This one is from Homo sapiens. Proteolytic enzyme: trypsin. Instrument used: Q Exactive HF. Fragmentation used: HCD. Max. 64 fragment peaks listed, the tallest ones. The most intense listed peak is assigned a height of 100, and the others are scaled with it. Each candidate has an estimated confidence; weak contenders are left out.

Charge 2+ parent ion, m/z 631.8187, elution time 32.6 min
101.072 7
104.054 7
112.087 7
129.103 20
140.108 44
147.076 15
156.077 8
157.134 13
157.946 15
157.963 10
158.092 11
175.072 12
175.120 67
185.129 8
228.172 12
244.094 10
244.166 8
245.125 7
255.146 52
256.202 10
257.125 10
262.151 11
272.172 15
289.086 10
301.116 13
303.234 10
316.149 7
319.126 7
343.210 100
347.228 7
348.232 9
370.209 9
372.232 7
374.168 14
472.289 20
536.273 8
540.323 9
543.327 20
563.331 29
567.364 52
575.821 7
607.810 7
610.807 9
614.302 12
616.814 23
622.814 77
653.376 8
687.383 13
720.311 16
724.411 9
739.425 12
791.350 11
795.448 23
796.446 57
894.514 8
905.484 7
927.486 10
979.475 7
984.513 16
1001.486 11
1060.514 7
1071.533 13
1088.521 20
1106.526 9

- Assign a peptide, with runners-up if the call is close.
  SSSGMGGRAPLSR, confident

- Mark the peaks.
  622.814  parent-H2O++
175.120  y1
796.446  y8-NH3
543.327  y5
472.289  y4
1088.521  b12
720.311  b8
984.513  y10-NH3
147.076  a2
301.116  b4-H2O
1071.533  y11-NH3
739.425  y7-NH3
175.072  b2
1001.486  b11
262.151  y2
791.350  b9
158.092  y1-NH3
927.486  y9-NH3
244.094  b3-H2O
536.273  y11-NH3++
319.126  b4
112.087  imm. R-NH3
245.125  y2-NH3
104.054  imm. M